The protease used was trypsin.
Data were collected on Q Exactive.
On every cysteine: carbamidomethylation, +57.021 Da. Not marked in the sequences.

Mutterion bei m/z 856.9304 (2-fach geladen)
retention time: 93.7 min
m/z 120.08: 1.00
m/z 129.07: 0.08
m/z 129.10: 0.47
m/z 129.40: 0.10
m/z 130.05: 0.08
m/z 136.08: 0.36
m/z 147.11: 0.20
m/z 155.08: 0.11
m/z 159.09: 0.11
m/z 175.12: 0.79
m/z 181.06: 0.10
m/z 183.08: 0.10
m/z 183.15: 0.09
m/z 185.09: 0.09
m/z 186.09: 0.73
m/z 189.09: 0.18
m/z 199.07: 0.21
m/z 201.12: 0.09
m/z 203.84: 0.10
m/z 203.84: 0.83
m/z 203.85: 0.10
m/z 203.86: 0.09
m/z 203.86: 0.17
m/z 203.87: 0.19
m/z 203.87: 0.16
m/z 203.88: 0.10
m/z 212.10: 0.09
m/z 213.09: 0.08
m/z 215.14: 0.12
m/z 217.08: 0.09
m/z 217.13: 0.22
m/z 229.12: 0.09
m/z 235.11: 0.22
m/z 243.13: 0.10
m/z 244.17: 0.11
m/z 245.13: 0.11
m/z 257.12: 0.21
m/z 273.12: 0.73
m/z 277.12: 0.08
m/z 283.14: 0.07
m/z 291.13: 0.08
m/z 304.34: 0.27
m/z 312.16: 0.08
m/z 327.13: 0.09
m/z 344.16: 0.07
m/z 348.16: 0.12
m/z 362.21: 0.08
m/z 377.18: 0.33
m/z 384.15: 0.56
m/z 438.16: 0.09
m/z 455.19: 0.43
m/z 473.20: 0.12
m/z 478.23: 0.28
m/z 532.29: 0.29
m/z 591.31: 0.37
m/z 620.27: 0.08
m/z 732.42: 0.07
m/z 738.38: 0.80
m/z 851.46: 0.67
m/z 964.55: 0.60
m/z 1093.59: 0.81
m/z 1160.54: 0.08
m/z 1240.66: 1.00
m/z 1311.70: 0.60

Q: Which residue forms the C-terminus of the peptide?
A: R = arginine.

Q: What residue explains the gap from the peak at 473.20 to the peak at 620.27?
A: A residue mass of 147.07, that of phenylalanine (F), matches the observed gap of 147.07.

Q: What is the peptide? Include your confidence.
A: ESGQAFEIIFLTSDR
Confidence: almost certain

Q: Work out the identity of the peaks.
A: 120.08 = imm(F), 175.12 = y1, 186.09 = internal-GQ, 189.09 = a2, 199.07 = b2-H2O, 215.14 = internal-LT, 217.08 = b2, 243.13 = internal-EI, 257.12 = internal-GQA, 273.12 = y2-NH3, 277.12 = internal-FE, 344.16 = internal-SGQA, 348.16 = internal-AFE, 362.21 = internal-FLT, 377.18 = y3, 384.15 = b4-H2O, 455.19 = b5-H2O, 473.20 = b5, 478.23 = y4, 591.31 = y5, 620.27 = b6, 738.38 = y6, 851.46 = y7, 964.55 = y8, 1093.59 = y9, 1240.66 = y10, 1311.70 = y11

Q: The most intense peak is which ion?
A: m/z 120.08 corresponds to imm(F), i.e. the immonium ion of phenylalanine.

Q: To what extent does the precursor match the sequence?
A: By calculation the m/z is 856.9281, which means an error of +2.6 ppm.

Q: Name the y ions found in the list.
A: y1, y3, y4, y5, y6, y7, y8, y9, y10 and y11.